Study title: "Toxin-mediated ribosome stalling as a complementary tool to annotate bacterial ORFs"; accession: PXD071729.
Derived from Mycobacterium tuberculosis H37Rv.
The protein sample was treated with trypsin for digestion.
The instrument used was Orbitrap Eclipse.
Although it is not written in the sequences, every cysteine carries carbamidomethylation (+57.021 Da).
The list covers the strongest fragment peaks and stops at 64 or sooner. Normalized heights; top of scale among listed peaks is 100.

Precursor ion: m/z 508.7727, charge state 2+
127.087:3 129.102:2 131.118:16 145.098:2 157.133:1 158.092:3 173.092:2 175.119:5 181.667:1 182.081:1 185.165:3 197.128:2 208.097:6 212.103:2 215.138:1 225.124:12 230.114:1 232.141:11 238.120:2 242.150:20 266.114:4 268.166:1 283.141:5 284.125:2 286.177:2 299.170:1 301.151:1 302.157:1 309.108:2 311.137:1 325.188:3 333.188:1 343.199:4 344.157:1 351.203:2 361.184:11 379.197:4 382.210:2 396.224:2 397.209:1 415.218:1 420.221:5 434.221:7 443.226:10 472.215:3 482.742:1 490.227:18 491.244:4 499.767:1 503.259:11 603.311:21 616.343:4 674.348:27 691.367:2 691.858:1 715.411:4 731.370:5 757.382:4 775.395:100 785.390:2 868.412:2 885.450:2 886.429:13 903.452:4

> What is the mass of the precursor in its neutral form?
It comes to 1015.531 Da, via (m/z − 1.00728) × 2.

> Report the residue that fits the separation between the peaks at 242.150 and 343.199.
The step is 101.049; threonine (T) has residue mass 101.048 and matches it.

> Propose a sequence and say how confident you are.
LQTALEEGR (prob. 0.99)

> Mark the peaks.
175.119 -> y1 +R; 232.141 -> y2 +G; 361.184 -> y3 +E; 490.227 -> y4 +E; 603.311 -> y5 +L; 302.157 -> y5^2+; 674.348 -> y6 +A; 775.395 -> y7 +T; 903.452 -> y8 +Q; 242.150 -> b2 +LQ; 343.199 -> b3 +T; 158.092 -> y1-NH3; 344.157 -> y3-NH3; 472.215 -> y4-H2O; 757.382 -> y7-H2O; 379.197 -> y7-H2O^2+; 885.450 -> y8-H2O; 886.429 -> y8-NH3; 443.226 -> y8-H2O^2+; 225.124 -> b2-NH3; 325.188 -> b3-H2O; 396.224 -> b4-H2O; 397.209 -> b4-NH3; 499.767 -> precursor-H2O^2+; 145.098 -> int TA-CO; 173.092 -> int TA; 212.103 -> int QT-H2O; 230.114 -> int QT; 268.166 -> int TAL-H2O; 283.141 -> int QTA-H2O; 286.177 -> int TAL; 301.151 -> int QTA; 415.218 -> int TALE

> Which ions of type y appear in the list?
y1, y2, y3, y4, y5, y6, y7 and y8.

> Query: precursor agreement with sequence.
Since the calculated m/z is 508.7722, the error works out to +1.0 ppm.

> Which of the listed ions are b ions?
b2 and b3.